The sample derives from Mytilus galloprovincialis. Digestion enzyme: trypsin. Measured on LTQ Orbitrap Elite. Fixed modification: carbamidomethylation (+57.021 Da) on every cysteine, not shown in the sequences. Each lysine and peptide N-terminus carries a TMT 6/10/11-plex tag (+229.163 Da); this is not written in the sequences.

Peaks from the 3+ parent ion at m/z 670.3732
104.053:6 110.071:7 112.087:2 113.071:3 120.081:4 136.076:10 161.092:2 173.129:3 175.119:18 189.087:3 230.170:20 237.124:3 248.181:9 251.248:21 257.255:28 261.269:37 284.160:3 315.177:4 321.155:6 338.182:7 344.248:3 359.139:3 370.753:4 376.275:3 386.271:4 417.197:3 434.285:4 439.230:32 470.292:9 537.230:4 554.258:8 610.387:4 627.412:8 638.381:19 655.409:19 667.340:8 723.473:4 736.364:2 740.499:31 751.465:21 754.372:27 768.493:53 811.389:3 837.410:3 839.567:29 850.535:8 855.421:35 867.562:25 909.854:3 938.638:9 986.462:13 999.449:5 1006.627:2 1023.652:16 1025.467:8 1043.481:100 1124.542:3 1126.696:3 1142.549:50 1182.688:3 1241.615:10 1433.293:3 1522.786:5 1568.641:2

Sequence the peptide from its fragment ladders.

The neutral mass of the precursor (m/z 670.3732, 3+) is 2008.098 Da.

Take water plus a proton (19.018) as the start and read the y series from the C-terminus:
y1 175.119: +156.101 = R
y2 338.182: +163.063 = Y
y3 439.230: +101.048 = T
y4 554.258: +115.028 = D
y5 667.340: +113.082 = L/I
y6 754.372: +87.032 = S
y7 855.421: +101.049 = T
y8 986.462: +131.041 = M
y9 1043.481: +57.019 = G
y10 1142.549: +99.068 = V
y11 1241.615: +99.066 = V
y? 1522.786: +281.171 = a gap, not read here
Going from the last y ion to the whole peptide (MH+): 486.32 = perhaps R + T, after taking off the terminal +229.16 (order unknown)

b-ion ladder, read starting at the N-terminus, from a single proton (1.007):
b1 386.271: +385.264 = R with the terminal +229.16
b? 655.409: +269.138 = a gap, not read here
b? 768.493: +113.084 = L/I
b? 867.562: +99.069 = V
b? 1023.652: +156.090 = perhaps R, or G + V (order unknown)

b 386.271 plus y 1522.786 differs from the neutral mass plus two protons by 101.06 = T
b 655.409 plus y 1522.786 differs from the neutral mass plus two protons by 168.08 = perhaps A + P (order unknown)

Result: RT<168.08>LVVGMTSLDTYR, incomplete where a mass is shown. Mass does not tell L from I, so L stands for either.

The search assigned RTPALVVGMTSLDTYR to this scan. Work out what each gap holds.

Gap 168.08 -> PA (168.090)
The peptide's calculated mass is 2008.098 Da.

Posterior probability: 99%
Ions assigned: imm(M) (104.053), imm(R-NH3) (112.087), imm(Y) (136.076), internal TS-CO (161.092), y1+ (175.119), internal TS (189.087), tag ion (230.170), y2-NH3+ (321.155), y2+ (338.182), b1+ (386.271), internal TSLD (417.197), b6++ (434.285), y3+ (439.230), b2-NH3+ (470.292), y4-NH3+ (537.230), y4+ (554.258), a4+ (627.412), b4-NH3+ (638.381), b4+ (655.409), y5+ (667.340), y6-H2O+ (736.364), a5+ (740.499), b5-NH3+ (751.465), y6+ (754.372), b5+ (768.493), y7-H2O+ (837.410), a6+ (839.567), b6-NH3+ (850.535), y7+ (855.421), b6+ (867.562), y8+ (986.462), b8-NH3+ (1006.627), b8+ (1023.652), y9-H2O+ (1025.467), y9+ (1043.481), y10-H2O+ (1124.542), y10+ (1142.549), y11+ (1241.615), y14+ (1522.786)